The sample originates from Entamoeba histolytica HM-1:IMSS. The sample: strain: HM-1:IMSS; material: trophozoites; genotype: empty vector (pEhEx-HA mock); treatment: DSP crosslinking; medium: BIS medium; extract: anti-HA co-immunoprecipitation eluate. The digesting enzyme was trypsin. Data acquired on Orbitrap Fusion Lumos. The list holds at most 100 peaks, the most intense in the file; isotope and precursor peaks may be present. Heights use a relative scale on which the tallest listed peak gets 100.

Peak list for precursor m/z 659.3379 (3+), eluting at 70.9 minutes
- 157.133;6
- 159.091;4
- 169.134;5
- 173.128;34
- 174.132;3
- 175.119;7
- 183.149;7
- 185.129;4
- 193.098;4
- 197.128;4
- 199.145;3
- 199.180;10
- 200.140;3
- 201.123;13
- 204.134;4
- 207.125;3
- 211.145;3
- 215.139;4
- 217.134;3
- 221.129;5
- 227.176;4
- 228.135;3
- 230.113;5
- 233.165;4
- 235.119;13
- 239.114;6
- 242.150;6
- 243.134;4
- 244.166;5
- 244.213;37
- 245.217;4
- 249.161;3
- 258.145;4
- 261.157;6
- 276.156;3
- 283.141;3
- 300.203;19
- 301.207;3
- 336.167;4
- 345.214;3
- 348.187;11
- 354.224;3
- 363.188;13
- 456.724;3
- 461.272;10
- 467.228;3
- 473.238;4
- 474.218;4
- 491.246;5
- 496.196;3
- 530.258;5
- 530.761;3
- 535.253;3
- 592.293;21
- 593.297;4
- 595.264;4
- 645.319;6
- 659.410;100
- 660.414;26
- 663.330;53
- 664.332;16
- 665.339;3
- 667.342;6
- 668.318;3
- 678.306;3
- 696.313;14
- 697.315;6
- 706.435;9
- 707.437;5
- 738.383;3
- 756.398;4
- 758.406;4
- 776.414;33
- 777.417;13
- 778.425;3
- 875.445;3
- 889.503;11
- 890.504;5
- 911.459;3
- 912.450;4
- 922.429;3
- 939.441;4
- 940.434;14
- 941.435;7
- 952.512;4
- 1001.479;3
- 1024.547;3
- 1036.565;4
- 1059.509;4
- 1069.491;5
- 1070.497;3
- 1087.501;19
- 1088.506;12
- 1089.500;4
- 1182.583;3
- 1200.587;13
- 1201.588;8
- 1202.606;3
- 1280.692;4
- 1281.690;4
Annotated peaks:
276.156  y2 +EK
363.188  y3 +S
491.246  y4 +Q
592.293  y5 +T
663.330  y6 +A
776.414  y7 +I
889.503  y8 +L
1036.565  y9 +F
1280.692  y11 +PF
201.123  b2 +SL
595.264  b5 +C(+57.02)PH
696.313  b6 +T
940.434  b8 +PF
1087.501  b9 +F
1200.587  b10 +L
258.145  y2-H2O
473.238  y4-H2O
474.218  y4-NH3
645.319  y6-H2O
758.406  y7-H2O
678.306  b6-H2O
922.429  b8-H2O
1069.491  b9-H2O
535.253  b9-H2O++
1182.583  b10-H2O
173.128  a2
668.318  a6
1059.509  a9
157.133  IA-CO internal
185.129  IA internal
199.180  LI-CO internal
207.125  PH-CO internal
227.176  LI internal
230.113  TQ internal
235.119  PH internal
239.114  HT internal
336.167  PHT internal
496.196  C(+57.02)PHT internal
174.132  a2 13C
593.297  y5 13C
664.332  y6 13C
665.339  y6 13C2
697.315  b6 13C
777.417  y7 13C
778.425  y7 13C2
890.504  y8 13C
941.435  b8 13C
1070.497  b9-H2O 13C
1088.506  b9 13C
1089.500  b9 13C2
1201.588  b10 13C
1281.690  y11 13C
Best hit: SLC(+57.02)PHTPFFLIATQSEK (confident)
Error: +2.3 ppm | Intensity explained: 55% | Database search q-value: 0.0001 | Protein match: small monomeric GTPase (EHI_126310, C4LW15) | Location: 103-119